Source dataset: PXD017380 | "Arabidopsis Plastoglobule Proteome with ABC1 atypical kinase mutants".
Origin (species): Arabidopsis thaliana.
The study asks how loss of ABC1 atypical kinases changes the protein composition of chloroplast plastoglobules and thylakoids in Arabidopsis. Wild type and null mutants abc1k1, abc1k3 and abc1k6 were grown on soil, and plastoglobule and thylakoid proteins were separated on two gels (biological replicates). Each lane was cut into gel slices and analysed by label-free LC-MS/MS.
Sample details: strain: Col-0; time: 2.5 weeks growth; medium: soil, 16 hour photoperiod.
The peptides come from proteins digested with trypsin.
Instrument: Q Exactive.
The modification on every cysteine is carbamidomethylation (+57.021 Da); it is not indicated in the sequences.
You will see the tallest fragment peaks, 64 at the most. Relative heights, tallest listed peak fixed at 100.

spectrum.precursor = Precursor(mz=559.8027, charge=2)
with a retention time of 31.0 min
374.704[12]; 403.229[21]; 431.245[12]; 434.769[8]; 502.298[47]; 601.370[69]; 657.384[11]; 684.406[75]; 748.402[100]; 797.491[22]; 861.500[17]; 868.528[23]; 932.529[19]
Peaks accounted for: 403.229 is y3; 502.298 is y4; 601.370 is y5; 748.402 is y6; 374.704 is y6^2; 861.500 is y7; 431.245 is y7^2; 932.529 is y8; 684.406 is y6-CH4SO; 797.491 is y7-CH4SO; 868.528 is y8-CH4SO
Assignment: GEAIM(ox)VVIDR
Confidence: 99%
Next best: none
Elemental formula: C47H83N13O16S | Monoisotopic mass: 1117.5801 Da | Mass error: +9.6 ppm | Backbone bonds with an ion: 6 of 9 | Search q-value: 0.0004